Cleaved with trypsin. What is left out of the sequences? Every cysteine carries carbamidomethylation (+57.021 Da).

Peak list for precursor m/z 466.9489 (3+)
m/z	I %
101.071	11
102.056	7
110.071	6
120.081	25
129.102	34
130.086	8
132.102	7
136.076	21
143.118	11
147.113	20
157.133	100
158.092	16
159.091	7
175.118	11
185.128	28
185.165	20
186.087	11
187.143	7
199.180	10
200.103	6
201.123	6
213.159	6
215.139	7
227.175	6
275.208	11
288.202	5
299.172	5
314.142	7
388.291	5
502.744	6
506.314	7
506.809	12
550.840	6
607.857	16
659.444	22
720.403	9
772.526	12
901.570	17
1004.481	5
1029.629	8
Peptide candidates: {"AINAQEISALIKK": "high"}
Calculated mass: 1397.8242 Da | Precursor error: +0.5 ppm | Order taken from the database: A1-I2, S8-L10
Marked peaks:
y1	147.113
y2	275.208
y3	388.291
y6	659.444
y7	772.526
y8	901.570
y9	1029.629
y10^2+	550.840
y11^2+	607.857
b2	185.128
b3	299.172
y1-H2O	129.102
y1-NH3	130.086
y9-H2O^2+	506.314
y9-NH3^2+	506.809
a2	157.133
internal-NA-CO	158.092
internal-NA	186.087
internal-LI-CO	199.180
internal-AQ	200.103
internal-IS	201.123
internal-LI	227.175
imm. Q	101.071
imm. E	102.056